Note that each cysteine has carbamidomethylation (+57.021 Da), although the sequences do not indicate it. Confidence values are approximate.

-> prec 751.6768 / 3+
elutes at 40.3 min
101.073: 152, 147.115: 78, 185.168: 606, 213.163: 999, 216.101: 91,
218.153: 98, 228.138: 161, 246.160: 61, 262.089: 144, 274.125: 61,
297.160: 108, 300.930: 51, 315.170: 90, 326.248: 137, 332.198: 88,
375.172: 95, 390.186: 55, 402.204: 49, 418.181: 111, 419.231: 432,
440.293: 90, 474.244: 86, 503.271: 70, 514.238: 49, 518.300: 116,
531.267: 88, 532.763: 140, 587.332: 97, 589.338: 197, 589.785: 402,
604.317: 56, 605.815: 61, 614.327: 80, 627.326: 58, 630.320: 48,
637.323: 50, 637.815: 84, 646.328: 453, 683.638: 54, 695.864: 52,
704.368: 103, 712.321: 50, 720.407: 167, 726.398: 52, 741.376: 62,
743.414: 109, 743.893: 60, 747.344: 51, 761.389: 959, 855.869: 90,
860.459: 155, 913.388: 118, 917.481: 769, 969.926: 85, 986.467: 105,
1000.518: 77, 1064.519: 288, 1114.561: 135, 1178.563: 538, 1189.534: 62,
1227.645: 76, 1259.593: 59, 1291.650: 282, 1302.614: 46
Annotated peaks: {"101.073": "imm. Q", "246.160": "y2", "297.160": "b3-H2O", "315.170": "b3", "503.271": "y4", "604.317": "y5", "741.376": "y6", "747.344": "y12++", "855.869": "y14++", "913.388": "y15++", "969.926": "y16++", "986.467": "y8", "1259.593": "y10"}
Proposed peptides:
1. VSQIN[+0.9840]GCAYCINMHTQEAR [0.90]
Formula: C91H145N29O32S3 | Monoisotopic mass: 2251.9773 Da | Precursor error: +13.9 ppm | Explained intensity: 11% | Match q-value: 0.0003 | Protein match: Carboxymuconolactone decarboxylase family protein (RAK27_09100, A0AAW9JTF1) | Species: Carnobacterium maltaromaticum | Precursor neutral mass: 2252.009 Da | Residues the ladder does not order: V1-Q3, G6-C7, A8-Y9, C10-I11, N12-M13, Q16-E17, A18-R19

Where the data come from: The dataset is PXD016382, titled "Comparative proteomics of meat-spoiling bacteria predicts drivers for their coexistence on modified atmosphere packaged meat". Sample conditions: material: bacterial cells; medium: meat simulation medium; time: exponential growth phase. Protease used: trypsin. Fragmentation by HCD; spectra measured on Q Exactive HF-X.